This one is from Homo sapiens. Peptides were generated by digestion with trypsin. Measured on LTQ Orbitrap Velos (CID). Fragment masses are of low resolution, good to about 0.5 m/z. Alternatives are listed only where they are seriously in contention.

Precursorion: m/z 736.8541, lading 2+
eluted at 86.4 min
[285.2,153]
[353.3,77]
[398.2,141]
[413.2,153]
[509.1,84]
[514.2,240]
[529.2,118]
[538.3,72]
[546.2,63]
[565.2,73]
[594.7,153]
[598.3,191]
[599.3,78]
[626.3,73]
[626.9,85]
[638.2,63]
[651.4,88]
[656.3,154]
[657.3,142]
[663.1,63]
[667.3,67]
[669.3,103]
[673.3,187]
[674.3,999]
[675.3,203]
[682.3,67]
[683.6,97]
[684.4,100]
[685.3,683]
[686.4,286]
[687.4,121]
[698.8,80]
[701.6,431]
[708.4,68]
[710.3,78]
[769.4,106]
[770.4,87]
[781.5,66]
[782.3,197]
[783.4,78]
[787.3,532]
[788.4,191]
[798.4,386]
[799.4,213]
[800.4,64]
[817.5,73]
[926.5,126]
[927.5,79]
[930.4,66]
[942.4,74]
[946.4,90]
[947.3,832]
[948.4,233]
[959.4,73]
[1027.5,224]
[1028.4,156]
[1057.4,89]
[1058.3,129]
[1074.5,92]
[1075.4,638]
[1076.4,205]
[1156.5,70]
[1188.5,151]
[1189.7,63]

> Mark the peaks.
ion	m/z
y4	413.2
y5 +T	514.2
y6 +C[Carbamidomethyl]	674.3
y7 +I	787.3
y8 +C[Carbamidomethyl]	947.3
y9 +Q	1075.4
y9++	538.3
y10 +L	1188.5
y10++	594.7
y11++ +L	651.4
y12++ +N	708.4
b3 +GNL	285.2
b4 +L	398.2
b7 +QC[Carbamidomethyl]I	799.4
b8 +C[Carbamidomethyl]	959.4
y6-H2O	656.3
y7-H2O	769.4
y8-NH3	930.4
y9-H2O	1057.4
b6-NH3	669.3
b7-H2O	781.5
b7-NH3	782.3
b8-NH3	942.4
y6 iso1	675.3
b7-NH3 iso1	783.4
y7 iso1	788.4
b7 iso1	800.4
y8 iso1	948.4
y9 iso1	1076.4
y10 iso1	1189.7

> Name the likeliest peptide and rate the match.
GNLLQC[Carbamidomethyl]IC[Carbamidomethyl]TGNGR[Label:13C(6)15N(4)]
Reliability: firm
Runners-up: none